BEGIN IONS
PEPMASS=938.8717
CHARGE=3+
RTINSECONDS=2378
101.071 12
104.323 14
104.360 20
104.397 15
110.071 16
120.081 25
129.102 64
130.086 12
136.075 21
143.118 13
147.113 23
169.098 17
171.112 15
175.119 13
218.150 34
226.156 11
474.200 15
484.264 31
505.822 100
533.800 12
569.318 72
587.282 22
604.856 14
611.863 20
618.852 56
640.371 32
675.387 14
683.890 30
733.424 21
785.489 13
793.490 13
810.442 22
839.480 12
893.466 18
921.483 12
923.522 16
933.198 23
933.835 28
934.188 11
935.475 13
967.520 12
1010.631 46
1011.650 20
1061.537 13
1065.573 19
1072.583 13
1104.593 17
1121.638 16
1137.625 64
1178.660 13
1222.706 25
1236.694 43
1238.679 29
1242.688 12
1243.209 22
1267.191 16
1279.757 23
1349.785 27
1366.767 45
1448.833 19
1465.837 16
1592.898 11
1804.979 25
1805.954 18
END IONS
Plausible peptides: {"VAPVRATDLVDVIVSGPDPKLVQNIAK": "99%"}
Modifications: none
Precursor mass error: -2.9 ppm
Bonds covered: 15 of 26
Protein match: Capsular exopolysaccharide family (Amuc_1413, B2UKW3)
Location: 128-154
Ion assignments:
y9(2+) 505.822
b11(2+) 569.318
y1-H2O 129.102
b11 1137.625
b12(2+) 618.852
y9 1010.631
y13 1366.767
b12 1236.694
y2 218.150
y12(2+) 640.371
y13(2+) 683.890
b13 1349.785
b18 1804.979
y11 1222.706
p-NH3(3+) 933.198
y12 1279.757
y1 147.113
b8 810.442
y14(2+) 733.424
y11(2+) 611.863
b14 1448.833
internal AP 169.098
y14 1465.837
b22(2+) 1121.638
b9 923.522
b2 171.112
b13(2+) 675.387
a2 143.118
y7 785.489
imm(Q) 101.071
b24(2+) 1242.688
y1-NH3 130.086
b16 1592.898
internal PK 226.156

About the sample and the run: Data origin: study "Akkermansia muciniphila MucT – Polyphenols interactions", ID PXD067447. Sample: Akkermansia muciniphila ATCC BAA-835. Recorded for this sample: strain: MucT (ATCC BAA-835); material: cells; medium: basal medium; treatment: vehicle control; time: 21 h. Digest: trypsin. Precursors were fragmented using HCD; instrument: Orbitrap Exploris 480.